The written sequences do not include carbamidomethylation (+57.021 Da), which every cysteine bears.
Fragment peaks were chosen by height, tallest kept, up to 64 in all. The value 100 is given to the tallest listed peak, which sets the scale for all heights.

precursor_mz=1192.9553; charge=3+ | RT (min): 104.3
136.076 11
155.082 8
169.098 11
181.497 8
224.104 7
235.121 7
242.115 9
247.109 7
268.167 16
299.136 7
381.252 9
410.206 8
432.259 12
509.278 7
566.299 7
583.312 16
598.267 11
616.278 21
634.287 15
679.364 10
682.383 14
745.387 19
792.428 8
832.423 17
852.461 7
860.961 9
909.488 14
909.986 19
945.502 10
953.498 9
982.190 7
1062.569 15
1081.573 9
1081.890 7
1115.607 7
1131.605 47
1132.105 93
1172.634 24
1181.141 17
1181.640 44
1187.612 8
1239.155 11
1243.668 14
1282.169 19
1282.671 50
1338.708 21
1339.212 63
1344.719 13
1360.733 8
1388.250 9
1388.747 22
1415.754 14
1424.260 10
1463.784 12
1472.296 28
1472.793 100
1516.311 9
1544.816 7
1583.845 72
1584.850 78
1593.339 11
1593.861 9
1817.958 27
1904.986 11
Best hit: YTAGPGSPAVLSDVPFLSPHPAATAGGLLSPSEGLSR - secure
Elemental formula: C160H250N42O51 | Monoisotopic mass: 3575.8260 Da | Mass error: +5.0 ppm | Bond coverage: 19 of 36 | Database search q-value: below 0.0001 | Protein's organism: Toxoplasma gondii | Precursor neutral mass: 3575.844 Da | Residues whose order the peaks leave open: Y1-S7, P8-A9, S12-D13, P15-L17, P21-A22, G27-L28, P31-E33, G34-R37
Assignments: y23(2+) M+1 = 1132.105, y17 M+1 = 1584.850, y17 = 1583.845, y27(2+) M+1 = 1339.212, y26(2+) M+1 = 1282.671, y23(2+) = 1131.605, y24(2+) M+1 = 1181.640, y30(2+) = 1472.296, y19 = 1817.958, y12 = 1172.634, y28(2+) M+1 = 1388.747, b7-H2O = 616.278, y27(2+) = 1338.708, y19(2+) M+1 = 909.986, y7 = 745.387, y26(2+) = 1282.169, y24(2+) = 1181.141, y8 = 832.423, internal-PAVLSD = 583.312, internal-PAV = 268.167, b7 = 634.287, y15 = 1415.754, y19(2+) = 909.488, y13 = 1243.668, y14 = 1344.719, y4 = 432.259, y30-NH3(2+) = 1463.784, immonium Y = 136.076, y20 = 1904.986, internal-PFLSPH = 679.364, y9 = 945.502, internal-PAVL = 381.252, internal-PGS = 242.115, y18(2+) = 860.961, y28(2+) = 1388.250, y17(2+) = 792.428, internal-PGSPA = 410.206, b2-H2O = 247.109, internal-GPGS = 299.136, y11 = 1115.607, internal-PGS-H2O = 224.104, internal-PGSPAV = 509.278

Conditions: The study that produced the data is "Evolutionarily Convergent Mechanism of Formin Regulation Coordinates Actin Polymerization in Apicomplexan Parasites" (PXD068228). Source species: Toxoplasma gondii ME49. Conditions of this sample: strain: ME49; extract: in-gel tryptic digest. The sample was digested using trypsin. Measured on Orbitrap Eclipse.